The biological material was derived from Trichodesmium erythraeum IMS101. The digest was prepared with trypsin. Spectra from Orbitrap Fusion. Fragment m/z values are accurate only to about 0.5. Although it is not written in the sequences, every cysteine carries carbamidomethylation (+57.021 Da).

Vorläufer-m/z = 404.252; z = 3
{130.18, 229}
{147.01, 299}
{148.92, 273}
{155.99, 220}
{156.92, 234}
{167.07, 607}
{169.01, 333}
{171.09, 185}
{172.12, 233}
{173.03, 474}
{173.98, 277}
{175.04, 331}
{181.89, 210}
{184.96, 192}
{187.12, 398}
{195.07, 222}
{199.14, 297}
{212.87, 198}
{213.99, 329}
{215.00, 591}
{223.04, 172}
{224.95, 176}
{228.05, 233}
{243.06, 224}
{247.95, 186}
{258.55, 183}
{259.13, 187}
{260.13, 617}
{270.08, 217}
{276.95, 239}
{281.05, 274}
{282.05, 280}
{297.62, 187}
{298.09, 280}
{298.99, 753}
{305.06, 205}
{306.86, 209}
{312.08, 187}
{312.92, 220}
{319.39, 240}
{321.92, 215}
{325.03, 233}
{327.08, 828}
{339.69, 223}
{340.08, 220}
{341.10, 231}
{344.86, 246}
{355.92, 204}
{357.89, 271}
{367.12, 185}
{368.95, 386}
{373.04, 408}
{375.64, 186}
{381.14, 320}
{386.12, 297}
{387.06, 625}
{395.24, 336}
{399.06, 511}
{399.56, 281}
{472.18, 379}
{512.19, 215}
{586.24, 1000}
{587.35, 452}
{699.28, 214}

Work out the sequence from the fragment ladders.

The 3+ precursor ion, m/z 404.252, has neutral mass 1209.734 Da.

With water plus a proton (19.018) as the starting point, the y ladder from the C-terminus reads:
y1 147.01: +127.99 = K/Q
y2 260.13: +113.12 = L/I
y3 373.04: +112.91 = L/I
y4 472.18: +99.14 = V
y? 586.24: +114.06 = possibly N, or G + G
y? 699.28: +113.04 = L/I
Beyond the last y ion, up to the whole peptide (MH+): 511.46 = a gap that this step does not resolve

Start at 1.007 (a proton) and follow the b series from the N-terminus:
b2 215.00: +213.99 = a gap consistent with D + V, or L/I + T
b3 312.08: +97.08 = P
b4 399.06: +86.98 = S
b5 512.19: +113.13 = L/I

The steps fix [213.99 Da]PSLL[114.06 Da]VLL(K/Q), where a mass stands for residues that they leave open. Each L may be isoleucine.

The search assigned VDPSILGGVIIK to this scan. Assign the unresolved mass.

213.99 Da is VD, whose residues add up to 214.095.
114.06 Da is GG, whose residues add up to 114.043.
Its calculated mass is 1209.733 Da, and the precursor gives 1209.734.

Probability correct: 0.99
Annotated peaks: 147.01: y1, 187.12: y3(2+) or a2, 215.00: b2, 243.06: y2-NH3, 260.13: y2, 312.08: b3, 373.04: y3, 399.06: b4, 472.18: y4, 512.19: b5, 586.24: y6, 587.35: y6 isotope, 699.28: y7